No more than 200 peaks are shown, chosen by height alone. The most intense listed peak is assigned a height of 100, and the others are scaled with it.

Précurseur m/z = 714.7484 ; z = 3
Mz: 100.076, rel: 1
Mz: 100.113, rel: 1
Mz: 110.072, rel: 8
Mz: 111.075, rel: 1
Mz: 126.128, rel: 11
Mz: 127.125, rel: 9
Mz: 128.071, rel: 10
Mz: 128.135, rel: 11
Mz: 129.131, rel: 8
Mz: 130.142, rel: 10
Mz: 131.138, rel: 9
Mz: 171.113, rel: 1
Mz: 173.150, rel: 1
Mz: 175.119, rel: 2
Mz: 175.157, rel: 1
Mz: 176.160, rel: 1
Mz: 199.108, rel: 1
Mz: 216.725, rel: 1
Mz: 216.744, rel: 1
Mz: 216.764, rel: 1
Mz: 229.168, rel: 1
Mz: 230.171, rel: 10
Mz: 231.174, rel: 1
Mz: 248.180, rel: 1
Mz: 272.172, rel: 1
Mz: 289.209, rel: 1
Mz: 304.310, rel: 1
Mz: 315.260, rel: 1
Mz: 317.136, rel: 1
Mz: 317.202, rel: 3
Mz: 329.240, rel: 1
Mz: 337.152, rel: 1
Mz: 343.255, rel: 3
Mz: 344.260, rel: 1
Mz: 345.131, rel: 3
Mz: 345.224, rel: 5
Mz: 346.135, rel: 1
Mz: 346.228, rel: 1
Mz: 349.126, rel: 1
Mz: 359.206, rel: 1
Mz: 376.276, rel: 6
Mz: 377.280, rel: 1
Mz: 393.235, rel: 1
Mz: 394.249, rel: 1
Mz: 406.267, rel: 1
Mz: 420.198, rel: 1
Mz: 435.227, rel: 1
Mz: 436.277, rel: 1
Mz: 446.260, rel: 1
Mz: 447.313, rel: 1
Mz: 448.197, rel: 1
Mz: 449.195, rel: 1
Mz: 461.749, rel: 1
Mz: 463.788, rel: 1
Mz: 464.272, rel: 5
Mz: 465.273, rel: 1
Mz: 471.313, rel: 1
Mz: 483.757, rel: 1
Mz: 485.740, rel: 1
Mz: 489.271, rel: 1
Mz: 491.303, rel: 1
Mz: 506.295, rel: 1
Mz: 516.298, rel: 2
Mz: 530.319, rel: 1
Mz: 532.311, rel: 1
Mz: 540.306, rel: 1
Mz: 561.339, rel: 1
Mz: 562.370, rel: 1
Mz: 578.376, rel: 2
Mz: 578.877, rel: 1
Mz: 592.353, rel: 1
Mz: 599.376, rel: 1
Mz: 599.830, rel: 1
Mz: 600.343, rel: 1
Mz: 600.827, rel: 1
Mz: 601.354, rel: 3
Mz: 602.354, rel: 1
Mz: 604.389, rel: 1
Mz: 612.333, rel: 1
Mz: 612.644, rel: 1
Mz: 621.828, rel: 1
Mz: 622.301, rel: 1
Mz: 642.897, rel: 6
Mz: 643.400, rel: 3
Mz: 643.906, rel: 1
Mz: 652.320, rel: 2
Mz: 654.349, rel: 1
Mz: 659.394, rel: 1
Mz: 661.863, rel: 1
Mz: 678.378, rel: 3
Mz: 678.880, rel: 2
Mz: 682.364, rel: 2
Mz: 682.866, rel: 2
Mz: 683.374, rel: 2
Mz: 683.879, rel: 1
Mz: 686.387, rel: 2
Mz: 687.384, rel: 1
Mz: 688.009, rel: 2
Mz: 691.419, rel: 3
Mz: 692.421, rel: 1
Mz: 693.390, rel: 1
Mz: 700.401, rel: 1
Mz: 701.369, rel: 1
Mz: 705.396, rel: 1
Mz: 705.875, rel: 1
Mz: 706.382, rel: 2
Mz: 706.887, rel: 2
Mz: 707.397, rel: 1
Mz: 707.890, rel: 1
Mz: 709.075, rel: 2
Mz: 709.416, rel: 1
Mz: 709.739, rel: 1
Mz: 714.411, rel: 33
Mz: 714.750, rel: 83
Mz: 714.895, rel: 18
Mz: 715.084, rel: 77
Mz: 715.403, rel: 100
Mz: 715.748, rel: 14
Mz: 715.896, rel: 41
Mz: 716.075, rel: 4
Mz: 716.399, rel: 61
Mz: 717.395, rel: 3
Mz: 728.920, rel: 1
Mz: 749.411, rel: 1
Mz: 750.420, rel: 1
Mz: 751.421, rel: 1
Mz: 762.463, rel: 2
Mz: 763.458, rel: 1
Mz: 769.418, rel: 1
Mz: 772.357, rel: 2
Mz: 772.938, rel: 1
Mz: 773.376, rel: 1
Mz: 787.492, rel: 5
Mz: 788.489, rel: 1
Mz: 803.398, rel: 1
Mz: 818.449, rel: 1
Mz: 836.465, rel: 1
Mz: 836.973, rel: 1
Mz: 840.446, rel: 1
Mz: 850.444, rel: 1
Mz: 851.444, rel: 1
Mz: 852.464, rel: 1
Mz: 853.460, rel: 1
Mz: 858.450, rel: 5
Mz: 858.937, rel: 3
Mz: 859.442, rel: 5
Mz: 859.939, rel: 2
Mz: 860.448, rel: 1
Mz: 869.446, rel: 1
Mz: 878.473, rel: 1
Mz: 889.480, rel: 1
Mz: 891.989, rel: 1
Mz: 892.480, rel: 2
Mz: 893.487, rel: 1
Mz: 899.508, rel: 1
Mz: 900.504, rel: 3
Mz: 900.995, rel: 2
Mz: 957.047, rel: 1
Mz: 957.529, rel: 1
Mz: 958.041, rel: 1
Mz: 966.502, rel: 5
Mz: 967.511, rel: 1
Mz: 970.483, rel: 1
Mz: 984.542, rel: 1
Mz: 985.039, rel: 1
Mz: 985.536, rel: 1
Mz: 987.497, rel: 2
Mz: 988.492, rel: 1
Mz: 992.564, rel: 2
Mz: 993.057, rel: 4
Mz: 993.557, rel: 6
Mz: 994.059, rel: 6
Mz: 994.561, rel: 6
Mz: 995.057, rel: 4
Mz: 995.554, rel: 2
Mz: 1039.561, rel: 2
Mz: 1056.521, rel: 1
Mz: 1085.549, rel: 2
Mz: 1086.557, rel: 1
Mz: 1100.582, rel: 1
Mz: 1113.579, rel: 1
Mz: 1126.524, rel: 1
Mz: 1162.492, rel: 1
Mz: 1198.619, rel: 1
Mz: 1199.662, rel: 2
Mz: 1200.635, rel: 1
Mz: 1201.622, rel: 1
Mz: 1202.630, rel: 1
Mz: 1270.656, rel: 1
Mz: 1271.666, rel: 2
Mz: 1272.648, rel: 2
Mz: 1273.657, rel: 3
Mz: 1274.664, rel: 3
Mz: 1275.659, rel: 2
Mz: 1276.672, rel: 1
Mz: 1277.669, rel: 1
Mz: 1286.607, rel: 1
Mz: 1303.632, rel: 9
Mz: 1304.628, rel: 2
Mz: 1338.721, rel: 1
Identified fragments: y1 +K[+229.1629] (376.276); y3 +SV (562.370); y6 +PGA (787.492); y6^2 (394.249); y9^2 +LVR (578.376); y10^2 +E (642.897); y11^2 +D (700.401); y12^2 +G (728.920); y14^2 +QS (836.465); y15^2 +Q (900.504); b1 +[+229.1629]-L (343.255); b2 +Q (471.313); b3 +Q (599.376); b6 +SGD (858.450); b7 +E (987.497); b8 +L (1100.582); b9 +V (1199.662); b10^2 +R (678.378); y7-NH3^2 (463.788); y15-NH3^2 (891.989); b6-H2O (840.446); b10-NH3 (1338.721); a1 (315.260); precursor-NH3^3 (709.075); precursor^3 (714.750); whole tag (230.171); reporter ion (126.128); reporter ion (127.125); reporter ion (128.135); reporter ion (129.131); reporter ion (130.142); reporter ion (131.138); whole tag+i (231.174); b1+i (344.260); y1+i (377.280); y9^2+i (578.877); y10^2+i (643.400); y10^2+2i (643.906); b10^2+i (678.880); precursor-NH3^3+i (709.416); precursor^3+i (715.084); y6+i (788.489); y14^2+i (836.973); b7+i (988.492)
Peptide matches: {"[+229.1629]-LQQSGDELVRPGASVK[+229.1629]": 0.99}
PTMs: a TMT 6/10/11-plex tag on the N-terminus and a TMT 6/10/11-plex tag on K16 | Backbone bonds with an ion: 12 of 15 | Residues the ladder does not order: P11-A13, S14-V15

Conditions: Sample origin: Rattus norvegicus. Recorded for this sample: material: adenohypophysis; multiplexed conditions: negative control and GnRH (gonadorelin) treated. The proteins were cleaved with trypsin. Instrument used: Q Exactive HF. Fragmentation used: HCD.